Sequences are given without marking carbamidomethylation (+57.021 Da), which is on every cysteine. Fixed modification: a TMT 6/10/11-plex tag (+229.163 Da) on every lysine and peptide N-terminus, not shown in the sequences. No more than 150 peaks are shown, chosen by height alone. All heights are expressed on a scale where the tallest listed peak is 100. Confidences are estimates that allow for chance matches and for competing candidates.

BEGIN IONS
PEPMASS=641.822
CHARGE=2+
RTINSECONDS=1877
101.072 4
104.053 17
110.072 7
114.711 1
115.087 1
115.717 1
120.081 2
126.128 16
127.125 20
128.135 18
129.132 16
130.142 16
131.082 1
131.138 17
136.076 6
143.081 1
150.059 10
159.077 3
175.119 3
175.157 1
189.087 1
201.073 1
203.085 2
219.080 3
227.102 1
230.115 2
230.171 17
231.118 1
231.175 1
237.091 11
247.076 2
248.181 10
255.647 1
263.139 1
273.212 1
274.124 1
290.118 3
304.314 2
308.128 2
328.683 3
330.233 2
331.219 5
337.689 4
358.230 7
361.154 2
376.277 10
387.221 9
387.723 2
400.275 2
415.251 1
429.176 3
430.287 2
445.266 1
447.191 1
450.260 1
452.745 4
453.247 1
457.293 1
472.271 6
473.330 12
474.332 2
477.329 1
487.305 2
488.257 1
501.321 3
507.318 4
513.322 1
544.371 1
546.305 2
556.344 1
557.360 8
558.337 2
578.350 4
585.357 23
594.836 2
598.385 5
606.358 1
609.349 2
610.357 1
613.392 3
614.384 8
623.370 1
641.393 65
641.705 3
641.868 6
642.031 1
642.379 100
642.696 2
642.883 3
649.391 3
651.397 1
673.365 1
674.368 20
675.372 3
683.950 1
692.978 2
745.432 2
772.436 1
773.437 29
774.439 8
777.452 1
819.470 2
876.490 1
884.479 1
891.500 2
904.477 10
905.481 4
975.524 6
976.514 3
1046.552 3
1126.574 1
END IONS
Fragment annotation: 150.059 [y1 +M]; 237.091 [y2 +S]; 308.128 [y3 +A]; 358.230 [b1 +Q]; 445.266 [b2 +S]; 546.305 [b3 +T]; 674.368 [b4 +Q]; 773.437 [b5 +V]; 904.477 [b6 +M]; 975.524 [b7 +A]; 1046.552 [b8 +A]; 219.080 [y2-H2O]; 290.118 [y3-H2O]; 361.154 [y4-H2O]; 330.233 [a1]; 230.115 [int(AAS)]; 274.124 [int(MAA)]; 101.072 [imm Q]; 104.053 [imm M]; 230.171 [whole tag]; 126.128 [reporter]; 127.125 [reporter]; 128.135 [reporter]; 129.132 [reporter]; 130.142 [reporter]; 131.138 [reporter]; 231.175 [whole tag isotope]; 675.372 [b4 isotope]; 774.439 [b5 isotope]; 905.481 [b6 isotope]
First choice: QSTQVMAASM, very high
Modified residues: only the fixed ones | Chemical formula: C49[13C]4H92N13[15N]O18S2 | Share of listed intensity explained: 41% | Bonds covered: 9 of 9 | Species: Rattus norvegicus | Neutral mass: 1281.629 Da

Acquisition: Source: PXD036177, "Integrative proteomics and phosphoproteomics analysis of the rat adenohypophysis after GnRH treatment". The specimen is from Rattus norvegicus. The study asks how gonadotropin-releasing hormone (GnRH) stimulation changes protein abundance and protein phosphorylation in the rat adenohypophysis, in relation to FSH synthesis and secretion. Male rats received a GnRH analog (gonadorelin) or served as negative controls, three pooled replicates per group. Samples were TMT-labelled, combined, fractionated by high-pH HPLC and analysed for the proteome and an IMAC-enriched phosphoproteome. Recorded for this sample: material: adenohypophysis; multiplexed conditions: negative control and GnRH (gonadorelin) treated. Digestion of the proteins employed trypsin. Fragmentation: HCD; instrument: Q Exactive HF.